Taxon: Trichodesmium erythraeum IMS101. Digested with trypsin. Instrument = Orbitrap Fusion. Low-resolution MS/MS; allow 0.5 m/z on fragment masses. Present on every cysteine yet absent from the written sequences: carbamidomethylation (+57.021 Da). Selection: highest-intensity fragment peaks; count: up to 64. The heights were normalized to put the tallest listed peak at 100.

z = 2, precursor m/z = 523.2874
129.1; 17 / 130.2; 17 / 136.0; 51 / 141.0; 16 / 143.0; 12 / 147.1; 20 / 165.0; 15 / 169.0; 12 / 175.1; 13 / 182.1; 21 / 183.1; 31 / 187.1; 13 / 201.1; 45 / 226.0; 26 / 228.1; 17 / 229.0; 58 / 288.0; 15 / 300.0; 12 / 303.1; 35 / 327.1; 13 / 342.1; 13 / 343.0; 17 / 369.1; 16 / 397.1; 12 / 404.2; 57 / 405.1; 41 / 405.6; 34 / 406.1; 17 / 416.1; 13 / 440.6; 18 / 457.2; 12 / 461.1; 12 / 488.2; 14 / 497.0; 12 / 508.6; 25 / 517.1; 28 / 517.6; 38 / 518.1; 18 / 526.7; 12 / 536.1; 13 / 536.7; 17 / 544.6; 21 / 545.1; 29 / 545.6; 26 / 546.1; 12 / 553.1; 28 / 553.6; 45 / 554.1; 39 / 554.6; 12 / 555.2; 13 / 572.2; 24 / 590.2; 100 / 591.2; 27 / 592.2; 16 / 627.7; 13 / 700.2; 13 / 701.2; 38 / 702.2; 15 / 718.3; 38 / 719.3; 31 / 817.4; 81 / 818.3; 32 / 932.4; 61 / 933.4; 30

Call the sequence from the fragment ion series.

The precursor, m/z 523.2874 with charge state 2+, has neutral mass 1044.560 Da.

Stepping through the y ions from the C-terminus, beginning from water plus a proton (19.018):
y1 147.1: +128.1 = K/Q
y ion 303.1: +156.0 = maybe R, or G + V; order not shown
y ion 404.2: +101.1 = T
y ion 590.2: +186.0 = W
y ion 718.3: +128.1 = K/Q
y ion 817.4: +99.1 = V
y ion 932.4: +115.0 = D
Step from the final y ion to the whole peptide (MH+): 113.2 = L/I

Result: LDV(K/Q)WT(156.0 Da)(K/Q), incomplete where a mass is shown. L stands for leucine or isoleucine, which have the same mass.

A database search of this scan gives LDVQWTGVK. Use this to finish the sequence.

156.0 Da is GV, whose residues add up to 156.090.
The whole peptide comes to 1044.560 Da, against 1044.560 measured.

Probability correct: 0.99
Assigned peaks:
| m/z | ion |
|---|---|
| 129.1 | y1-H2O |
| 147.1 | y1 |
| 201.1 | a2 |
| 228.1 | y2-H2O |
| 229.0 | b2 |
| 303.1 | y3 |
| 404.2 | y4 |
| 572.2 | y5-H2O |
| 590.2 | y5 |
| 591.2 | y5 isotope |
| 718.3 | y6 |
| 817.4 | y7 |
| 818.3 | y7 isotope |
| 932.4 | y8 |
| 933.4 | y8 isotope |